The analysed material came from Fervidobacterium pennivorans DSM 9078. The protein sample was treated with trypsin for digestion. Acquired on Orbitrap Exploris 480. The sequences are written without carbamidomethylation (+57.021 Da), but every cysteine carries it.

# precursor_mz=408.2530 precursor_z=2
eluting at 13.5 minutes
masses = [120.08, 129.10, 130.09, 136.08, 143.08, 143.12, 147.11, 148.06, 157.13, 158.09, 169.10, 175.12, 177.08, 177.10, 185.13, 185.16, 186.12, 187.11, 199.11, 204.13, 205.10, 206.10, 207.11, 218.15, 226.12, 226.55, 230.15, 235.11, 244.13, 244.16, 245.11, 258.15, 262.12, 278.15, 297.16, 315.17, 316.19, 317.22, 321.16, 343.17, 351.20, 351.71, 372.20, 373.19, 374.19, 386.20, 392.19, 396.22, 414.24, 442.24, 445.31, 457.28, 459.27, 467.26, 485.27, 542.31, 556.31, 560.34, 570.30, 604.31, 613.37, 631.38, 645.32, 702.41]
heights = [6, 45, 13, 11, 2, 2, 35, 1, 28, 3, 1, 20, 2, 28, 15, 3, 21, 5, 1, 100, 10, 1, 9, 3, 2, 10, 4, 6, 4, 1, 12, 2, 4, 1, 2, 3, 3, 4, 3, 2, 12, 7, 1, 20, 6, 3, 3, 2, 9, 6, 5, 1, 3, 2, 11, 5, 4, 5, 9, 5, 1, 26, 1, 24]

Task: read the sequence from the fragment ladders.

Neutral precursor mass: 814.491 Da, from m/z 408.2530 at charge 2+.

y-ion ladder, read starting at the C-terminus, from H2O plus a proton (19.018):
y1 147.11: +128.09 = K
y2 218.15: +71.04 = A
y3 317.22: +99.07 = V
y4 445.31: +128.09 = K
y5 560.34: +115.03 = D
y6 631.38: +71.04 = A
y7 702.41: +71.03 = A
Subtract the last y ion from the whole peptide (MH+): 113.09 = L/I

The matched peptide reads LAADKVAK and has a calculated mass of 814.491 Da. Note that the steps do not separate L from I.

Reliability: firm
Labelled peaks:
129.10	y(1)-H2O
147.11	y(1)
157.13	a(2)
631.38	y(6)
702.41	y(7)
185.13	b(2)
130.09	y(1)-NH3
414.24	internal ADKV
351.71	y(7)++
445.31	y(4)
560.34	y(5)
317.22	y(3)
218.15	y(2)
315.17	internal ADK
386.20	internal AADK
316.19	y(6)++
613.37	y(6)-H2O